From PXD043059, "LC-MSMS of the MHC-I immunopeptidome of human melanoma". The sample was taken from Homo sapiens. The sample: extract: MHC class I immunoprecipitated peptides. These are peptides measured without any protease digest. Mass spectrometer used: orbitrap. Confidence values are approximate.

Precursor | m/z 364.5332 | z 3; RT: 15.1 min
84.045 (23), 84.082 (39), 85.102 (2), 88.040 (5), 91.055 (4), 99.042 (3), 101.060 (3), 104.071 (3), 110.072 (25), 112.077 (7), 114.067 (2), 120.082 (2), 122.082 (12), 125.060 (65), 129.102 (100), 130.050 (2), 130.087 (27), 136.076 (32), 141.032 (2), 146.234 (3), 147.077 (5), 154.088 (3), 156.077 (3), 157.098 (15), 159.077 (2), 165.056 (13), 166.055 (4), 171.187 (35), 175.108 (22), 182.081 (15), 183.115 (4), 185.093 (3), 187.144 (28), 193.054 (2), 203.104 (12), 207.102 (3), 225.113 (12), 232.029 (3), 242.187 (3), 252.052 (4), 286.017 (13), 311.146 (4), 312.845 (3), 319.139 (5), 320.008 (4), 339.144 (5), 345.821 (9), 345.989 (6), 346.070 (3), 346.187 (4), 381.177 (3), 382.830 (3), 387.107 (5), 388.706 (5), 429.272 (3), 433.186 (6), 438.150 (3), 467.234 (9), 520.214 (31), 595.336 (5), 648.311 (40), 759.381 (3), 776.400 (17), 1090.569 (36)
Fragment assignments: y1 +Y = 182.081, y2 +H = 319.139, y4 +GG = 433.186, y5 +S = 520.214, y6 +K = 648.311, y7 +K = 776.400, y7 2+ = 388.706, b2 +TT = 203.104, y7-NH3 = 759.381, b2-H2O = 185.093, a2 = 175.108, int(SGGH) = 339.144, imm(K-NH3) = 84.082, imm(H) = 110.072, imm(Y) = 136.076
Match: TTIKKSGGHY - secure, 99%
Chemical formula: C48H78N14O15
Calculated mass: 1090.5771 Da
Error: +0.6 ppm
Backbone bonds with an ion: 7 of 9
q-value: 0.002
Source protein: Cystine/glutamate transporter (SLC7A11, Q9UPY5)
Protein's organism: Homo sapiens
Precursor neutral mass: 1090.578 Da
Stretches of unproven order: none